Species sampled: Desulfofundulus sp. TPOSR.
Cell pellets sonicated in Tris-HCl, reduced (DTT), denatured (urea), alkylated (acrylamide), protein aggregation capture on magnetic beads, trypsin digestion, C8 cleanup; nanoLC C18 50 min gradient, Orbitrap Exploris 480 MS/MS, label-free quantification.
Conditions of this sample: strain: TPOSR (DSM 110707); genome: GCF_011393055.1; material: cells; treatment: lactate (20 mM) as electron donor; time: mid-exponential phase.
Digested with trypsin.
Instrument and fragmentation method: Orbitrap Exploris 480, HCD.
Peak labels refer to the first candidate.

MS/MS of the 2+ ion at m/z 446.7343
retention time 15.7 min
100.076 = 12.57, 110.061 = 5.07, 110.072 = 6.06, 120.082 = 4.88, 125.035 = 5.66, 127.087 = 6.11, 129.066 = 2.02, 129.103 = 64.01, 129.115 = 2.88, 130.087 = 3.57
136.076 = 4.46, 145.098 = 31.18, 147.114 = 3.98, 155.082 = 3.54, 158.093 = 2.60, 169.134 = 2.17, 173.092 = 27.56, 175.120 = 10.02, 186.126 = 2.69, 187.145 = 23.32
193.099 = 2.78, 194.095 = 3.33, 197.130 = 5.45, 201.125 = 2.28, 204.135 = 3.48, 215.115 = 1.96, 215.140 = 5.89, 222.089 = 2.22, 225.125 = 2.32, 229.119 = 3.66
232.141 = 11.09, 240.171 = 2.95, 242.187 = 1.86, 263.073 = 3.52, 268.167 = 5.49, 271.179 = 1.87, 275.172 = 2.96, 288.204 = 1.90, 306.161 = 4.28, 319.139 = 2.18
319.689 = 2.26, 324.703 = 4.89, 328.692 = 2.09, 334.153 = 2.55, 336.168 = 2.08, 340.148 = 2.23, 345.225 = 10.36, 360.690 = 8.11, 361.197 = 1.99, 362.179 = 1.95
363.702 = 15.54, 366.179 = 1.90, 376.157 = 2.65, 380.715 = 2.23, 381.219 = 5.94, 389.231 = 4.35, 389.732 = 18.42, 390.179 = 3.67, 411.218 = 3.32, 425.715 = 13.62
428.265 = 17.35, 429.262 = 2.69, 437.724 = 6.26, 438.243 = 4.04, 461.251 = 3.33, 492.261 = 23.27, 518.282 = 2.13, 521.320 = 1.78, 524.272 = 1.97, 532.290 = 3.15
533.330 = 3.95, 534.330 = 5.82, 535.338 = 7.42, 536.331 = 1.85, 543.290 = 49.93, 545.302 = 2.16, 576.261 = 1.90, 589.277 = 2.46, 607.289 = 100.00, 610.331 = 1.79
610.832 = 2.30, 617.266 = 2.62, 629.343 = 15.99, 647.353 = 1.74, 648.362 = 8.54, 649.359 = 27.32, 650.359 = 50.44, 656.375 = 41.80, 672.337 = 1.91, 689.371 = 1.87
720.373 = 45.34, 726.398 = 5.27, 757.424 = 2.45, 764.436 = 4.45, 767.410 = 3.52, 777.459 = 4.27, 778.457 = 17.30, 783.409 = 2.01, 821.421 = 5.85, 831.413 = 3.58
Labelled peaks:
y1 +R 175.120
y2 +G 232.141
y3 +L 345.225
y4 +M[Oxidation] 492.261
y5 +D 607.289
y6 +I 720.373
y6++ 360.690
y7 +T 821.421
y7++ 411.218
b2 +AT 173.092
y1-NH3 158.093
y2-NH3 215.115
y4-CH4SO 428.265
y5-CH4SO 543.290
y5-H2O 589.277
y6-CH4SO 656.375
y6-CH4SO++ 328.692
y7-CH4SO 757.424
b2-H2O 155.082
b3-H2O 268.167
a2 145.098
p-H2O++ 437.724
internal IDM[Oxidation] 376.157
imm(R) 129.115
Candidate peptides:
- ATIDM[Oxidation]LGR 99%
Theoretical neutral mass: 891.4484 Da | Matched intensity: 47% | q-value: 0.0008 | Order taken from the database: none